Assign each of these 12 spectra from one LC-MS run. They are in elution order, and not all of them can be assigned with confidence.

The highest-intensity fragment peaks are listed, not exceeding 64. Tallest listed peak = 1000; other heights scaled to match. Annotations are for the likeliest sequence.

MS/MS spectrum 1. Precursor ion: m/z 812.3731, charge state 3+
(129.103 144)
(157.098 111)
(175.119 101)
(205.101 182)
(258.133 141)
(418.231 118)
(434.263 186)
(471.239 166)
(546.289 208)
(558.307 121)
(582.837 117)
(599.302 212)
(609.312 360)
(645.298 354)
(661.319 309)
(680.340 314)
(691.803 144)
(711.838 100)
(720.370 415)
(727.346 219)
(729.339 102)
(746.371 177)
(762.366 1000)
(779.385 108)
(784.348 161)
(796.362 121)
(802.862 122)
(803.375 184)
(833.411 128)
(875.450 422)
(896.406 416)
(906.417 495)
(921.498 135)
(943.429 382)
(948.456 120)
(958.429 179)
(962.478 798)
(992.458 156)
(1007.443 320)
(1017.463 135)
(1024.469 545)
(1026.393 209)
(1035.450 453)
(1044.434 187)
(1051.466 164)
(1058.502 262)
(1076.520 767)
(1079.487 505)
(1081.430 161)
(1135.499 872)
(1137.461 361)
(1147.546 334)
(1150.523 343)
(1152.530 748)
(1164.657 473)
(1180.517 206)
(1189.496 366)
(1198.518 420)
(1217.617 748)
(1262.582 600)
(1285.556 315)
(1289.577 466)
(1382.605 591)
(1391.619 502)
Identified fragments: none
Putative IDs: unidentified
Measured neutral mass: 2434.097 Da

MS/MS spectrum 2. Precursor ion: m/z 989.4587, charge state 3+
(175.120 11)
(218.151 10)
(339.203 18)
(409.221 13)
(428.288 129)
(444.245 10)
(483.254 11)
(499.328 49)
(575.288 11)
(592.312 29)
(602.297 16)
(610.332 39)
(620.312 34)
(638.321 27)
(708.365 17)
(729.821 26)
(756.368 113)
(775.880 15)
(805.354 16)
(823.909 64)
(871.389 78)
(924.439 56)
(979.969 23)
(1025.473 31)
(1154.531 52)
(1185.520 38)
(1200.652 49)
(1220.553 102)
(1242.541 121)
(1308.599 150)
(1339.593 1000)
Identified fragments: none
Putative IDs: unassigned
Measured neutral mass: 2965.354 Da

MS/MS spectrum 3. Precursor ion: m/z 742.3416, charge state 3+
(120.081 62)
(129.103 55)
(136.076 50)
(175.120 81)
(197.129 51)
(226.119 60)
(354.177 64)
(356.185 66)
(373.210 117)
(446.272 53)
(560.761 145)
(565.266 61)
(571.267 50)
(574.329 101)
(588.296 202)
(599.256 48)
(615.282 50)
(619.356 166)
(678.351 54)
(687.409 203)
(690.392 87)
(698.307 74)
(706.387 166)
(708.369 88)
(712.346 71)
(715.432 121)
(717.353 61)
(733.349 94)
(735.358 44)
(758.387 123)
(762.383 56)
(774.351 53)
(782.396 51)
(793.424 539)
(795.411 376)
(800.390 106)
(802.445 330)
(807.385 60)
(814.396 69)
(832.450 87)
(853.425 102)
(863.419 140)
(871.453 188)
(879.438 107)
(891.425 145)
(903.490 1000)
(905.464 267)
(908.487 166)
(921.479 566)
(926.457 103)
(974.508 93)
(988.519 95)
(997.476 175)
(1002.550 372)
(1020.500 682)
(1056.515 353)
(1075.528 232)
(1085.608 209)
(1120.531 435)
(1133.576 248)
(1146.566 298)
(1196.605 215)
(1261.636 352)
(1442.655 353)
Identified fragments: none
Putative IDs: not identified
Measured neutral mass: 2224.003 Da

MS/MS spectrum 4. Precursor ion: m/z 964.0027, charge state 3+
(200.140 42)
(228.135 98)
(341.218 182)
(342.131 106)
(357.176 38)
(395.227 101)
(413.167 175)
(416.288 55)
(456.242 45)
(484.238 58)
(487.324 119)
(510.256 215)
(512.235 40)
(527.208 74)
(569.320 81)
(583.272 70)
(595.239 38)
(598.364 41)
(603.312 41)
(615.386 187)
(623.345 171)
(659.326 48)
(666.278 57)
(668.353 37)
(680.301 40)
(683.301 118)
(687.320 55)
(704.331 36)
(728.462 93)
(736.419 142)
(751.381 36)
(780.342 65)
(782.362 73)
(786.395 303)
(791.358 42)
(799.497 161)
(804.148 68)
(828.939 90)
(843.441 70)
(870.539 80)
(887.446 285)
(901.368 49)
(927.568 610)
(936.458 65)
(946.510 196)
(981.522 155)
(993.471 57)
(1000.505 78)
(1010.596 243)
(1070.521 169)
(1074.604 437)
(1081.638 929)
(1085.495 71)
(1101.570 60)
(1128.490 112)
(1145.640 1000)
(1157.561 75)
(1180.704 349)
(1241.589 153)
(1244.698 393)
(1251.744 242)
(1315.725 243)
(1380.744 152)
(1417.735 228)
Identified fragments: none
Putative IDs: no confident match
Measured neutral mass: 2888.986 Da

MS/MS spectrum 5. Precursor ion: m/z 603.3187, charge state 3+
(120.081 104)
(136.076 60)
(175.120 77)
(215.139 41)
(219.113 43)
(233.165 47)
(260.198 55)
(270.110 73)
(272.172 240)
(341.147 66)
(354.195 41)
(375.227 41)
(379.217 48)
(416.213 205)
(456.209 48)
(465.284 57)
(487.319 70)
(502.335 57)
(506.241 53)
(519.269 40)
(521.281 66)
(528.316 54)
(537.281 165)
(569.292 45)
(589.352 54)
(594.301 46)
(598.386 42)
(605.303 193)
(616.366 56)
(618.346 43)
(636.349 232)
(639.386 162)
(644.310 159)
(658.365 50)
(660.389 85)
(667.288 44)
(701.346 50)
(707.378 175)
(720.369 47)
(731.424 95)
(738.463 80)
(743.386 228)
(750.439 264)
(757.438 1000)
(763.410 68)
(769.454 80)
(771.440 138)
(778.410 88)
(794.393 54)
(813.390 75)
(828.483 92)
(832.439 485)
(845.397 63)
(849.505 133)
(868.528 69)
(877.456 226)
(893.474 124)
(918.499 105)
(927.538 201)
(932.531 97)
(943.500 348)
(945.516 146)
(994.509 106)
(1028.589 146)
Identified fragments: none
Putative IDs: unidentified
Measured neutral mass: 1806.934 Da
Some peaks fit a peptide that may have been co-isolated: HAVASAVAATGLPALVMAR, 3+, precursor 602.67. Ions: y1+ 175.120, b6+ 537.281, y5+ 589.352, b7+ 636.349, y6+ 660.389, y7+ 757.438, y9+ 927.538, y10+ 1028.589

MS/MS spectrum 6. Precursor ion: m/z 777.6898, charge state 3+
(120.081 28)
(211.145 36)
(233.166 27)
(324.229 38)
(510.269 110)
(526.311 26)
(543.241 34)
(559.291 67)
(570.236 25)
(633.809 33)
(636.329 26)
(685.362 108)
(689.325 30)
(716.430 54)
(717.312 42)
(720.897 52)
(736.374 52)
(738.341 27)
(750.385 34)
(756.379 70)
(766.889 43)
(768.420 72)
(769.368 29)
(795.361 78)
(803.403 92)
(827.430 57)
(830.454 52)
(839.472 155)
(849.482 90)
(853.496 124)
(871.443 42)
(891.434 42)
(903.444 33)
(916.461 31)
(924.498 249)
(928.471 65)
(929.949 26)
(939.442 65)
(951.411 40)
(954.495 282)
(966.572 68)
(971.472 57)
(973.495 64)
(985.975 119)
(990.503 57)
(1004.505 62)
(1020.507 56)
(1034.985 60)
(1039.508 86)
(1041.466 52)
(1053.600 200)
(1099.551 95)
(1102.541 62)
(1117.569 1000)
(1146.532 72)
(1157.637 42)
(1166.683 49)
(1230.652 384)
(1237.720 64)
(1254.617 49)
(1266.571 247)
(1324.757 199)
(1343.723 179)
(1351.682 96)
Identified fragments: none
Putative IDs: no peptide assigned
Measured neutral mass: 2330.048 Da

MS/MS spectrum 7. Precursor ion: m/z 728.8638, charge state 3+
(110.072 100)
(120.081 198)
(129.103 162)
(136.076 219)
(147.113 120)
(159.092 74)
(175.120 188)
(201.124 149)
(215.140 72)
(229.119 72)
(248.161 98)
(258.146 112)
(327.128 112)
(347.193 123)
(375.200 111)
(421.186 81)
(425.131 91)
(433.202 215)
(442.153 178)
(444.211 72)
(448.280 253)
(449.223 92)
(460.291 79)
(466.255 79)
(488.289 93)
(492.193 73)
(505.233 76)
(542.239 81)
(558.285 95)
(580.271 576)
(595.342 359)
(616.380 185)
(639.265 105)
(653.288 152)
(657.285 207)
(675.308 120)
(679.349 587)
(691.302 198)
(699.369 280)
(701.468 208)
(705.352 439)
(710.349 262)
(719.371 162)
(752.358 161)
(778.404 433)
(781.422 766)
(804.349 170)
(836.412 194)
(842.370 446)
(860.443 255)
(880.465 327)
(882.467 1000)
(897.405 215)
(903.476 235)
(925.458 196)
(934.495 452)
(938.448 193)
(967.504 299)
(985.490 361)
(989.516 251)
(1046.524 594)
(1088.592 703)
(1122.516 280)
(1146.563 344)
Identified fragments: none
Putative IDs: no peptide assigned
Measured neutral mass: 2183.570 Da

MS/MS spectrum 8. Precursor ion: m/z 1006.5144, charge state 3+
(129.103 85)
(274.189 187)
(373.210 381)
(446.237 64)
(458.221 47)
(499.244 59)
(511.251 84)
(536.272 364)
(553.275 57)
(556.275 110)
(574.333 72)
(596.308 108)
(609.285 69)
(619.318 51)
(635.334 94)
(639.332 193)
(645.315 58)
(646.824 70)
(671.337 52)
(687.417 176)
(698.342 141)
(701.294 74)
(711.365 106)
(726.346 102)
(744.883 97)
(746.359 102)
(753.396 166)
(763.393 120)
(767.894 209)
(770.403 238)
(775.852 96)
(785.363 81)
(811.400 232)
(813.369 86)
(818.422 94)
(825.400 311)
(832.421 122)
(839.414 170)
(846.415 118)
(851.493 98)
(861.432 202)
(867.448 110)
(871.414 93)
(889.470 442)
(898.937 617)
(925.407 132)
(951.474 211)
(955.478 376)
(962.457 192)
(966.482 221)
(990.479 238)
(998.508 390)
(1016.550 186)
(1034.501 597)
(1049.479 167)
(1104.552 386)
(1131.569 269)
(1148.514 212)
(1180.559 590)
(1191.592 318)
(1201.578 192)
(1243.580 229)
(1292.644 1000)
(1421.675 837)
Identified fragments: none
Putative IDs: unknown
Measured neutral mass: 3016.521 Da

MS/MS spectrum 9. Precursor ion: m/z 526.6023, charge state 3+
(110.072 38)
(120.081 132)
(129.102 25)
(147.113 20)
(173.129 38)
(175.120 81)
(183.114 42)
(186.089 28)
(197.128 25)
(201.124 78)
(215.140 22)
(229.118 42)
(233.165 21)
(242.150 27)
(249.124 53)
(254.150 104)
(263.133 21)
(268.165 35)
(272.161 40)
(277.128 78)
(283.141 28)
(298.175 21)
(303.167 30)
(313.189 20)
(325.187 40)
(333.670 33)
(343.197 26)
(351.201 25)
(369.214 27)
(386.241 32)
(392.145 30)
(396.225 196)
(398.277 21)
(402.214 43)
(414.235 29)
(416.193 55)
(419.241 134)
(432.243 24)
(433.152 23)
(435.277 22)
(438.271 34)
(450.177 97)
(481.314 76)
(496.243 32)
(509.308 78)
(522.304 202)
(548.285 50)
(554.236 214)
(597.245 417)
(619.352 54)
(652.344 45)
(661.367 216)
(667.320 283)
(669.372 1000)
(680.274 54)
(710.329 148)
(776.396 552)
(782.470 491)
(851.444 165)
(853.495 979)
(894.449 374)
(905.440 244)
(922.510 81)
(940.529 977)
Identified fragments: {"y1+ +R": 175.120, "y3+ +C(+57.02)D": 450.177, "y4+ +F": 597.245, "y5+ +I": 710.329, "y7+ +LA": 894.449, "y3-NH3+": 433.152, "b4-H2O+": 416.193, "b5-NH3+": 554.236, "b5-H2O++": 277.128, "b6-NH3+": 667.320, "b6-H2O++": 333.670, "b8-NH3+": 851.444, "H immonium": 110.072, "F immonium": 120.081}
Putative IDs: {"QSFAHLLAIFC(+57.02)DR": 0.75}
Measured neutral mass: 1576.785 Da

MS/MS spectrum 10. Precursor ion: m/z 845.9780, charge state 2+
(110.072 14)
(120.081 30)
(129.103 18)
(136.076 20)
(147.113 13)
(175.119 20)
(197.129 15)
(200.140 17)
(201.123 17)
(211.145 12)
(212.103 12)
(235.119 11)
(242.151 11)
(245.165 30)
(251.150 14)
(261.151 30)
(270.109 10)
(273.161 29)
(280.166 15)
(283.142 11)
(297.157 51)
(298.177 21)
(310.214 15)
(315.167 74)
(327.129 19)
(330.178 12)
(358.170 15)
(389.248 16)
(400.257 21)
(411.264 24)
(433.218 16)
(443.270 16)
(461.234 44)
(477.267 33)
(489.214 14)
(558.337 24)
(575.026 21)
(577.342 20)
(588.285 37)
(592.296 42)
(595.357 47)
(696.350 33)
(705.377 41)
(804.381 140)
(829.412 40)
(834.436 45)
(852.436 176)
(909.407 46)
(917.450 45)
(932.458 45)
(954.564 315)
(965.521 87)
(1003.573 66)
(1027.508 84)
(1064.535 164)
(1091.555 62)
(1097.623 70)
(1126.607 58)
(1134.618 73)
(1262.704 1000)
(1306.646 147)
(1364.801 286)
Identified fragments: none
Putative IDs: no peptide assigned
Measured neutral mass: 1689.941 Da
Some peaks fit a peptide that may have been co-isolated: ISNIPSLIFLDATTGK, 2+, precursor 845.48. Ions: y1+ 147.113, b2+ 201.123, b3+ 315.167, y5+ 477.267, y6+ 592.296, y7+ 705.377, y12+ 1262.704

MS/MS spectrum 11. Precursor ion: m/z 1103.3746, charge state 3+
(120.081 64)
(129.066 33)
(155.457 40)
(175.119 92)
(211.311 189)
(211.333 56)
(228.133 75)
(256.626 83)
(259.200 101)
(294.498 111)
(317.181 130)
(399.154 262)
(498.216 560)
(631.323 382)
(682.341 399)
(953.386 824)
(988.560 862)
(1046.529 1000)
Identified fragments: none
Putative IDs: no reliable match
Measured neutral mass: 3307.102 Da

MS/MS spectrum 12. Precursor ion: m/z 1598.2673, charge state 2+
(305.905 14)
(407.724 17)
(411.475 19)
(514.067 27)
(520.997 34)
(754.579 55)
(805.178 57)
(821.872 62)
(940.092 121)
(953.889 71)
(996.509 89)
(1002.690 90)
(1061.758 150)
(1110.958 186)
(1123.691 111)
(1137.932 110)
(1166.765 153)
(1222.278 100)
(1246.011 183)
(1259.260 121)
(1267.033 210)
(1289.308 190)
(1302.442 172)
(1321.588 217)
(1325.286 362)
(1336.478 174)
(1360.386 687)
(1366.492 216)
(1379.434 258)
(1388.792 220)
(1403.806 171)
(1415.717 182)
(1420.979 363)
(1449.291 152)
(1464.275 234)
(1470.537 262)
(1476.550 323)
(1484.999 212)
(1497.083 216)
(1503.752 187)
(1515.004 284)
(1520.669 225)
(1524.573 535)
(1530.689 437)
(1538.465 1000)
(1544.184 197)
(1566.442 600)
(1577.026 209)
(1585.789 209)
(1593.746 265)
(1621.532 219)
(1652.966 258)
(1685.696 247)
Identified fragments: none
Putative IDs: no reliable match
Measured neutral mass: 3194.520 Da

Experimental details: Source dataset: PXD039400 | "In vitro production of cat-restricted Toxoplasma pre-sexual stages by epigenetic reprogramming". Species in the dataset: Homo sapiens and Toxoplasma gondii RH. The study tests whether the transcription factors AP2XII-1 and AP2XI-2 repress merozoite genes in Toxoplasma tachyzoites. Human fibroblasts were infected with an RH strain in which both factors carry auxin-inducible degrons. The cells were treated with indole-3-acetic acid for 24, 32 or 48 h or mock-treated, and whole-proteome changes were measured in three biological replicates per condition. Recorded for this sample: strain: RH AP2XII-1 mAID / AP2XI-2 mAID; material: infected human foreskin fibroblast cells; genotype: AP2XII-1 and AP2XI-2 conditional double knockdown (auxin-inducible degron); treatment: indole-3-acetic acid (AP2 depletion); time: 48 h; medium: DMEM with 10% fetal bovine serum. Protease used: trypsin. The measurements were made on Q Exactive HF.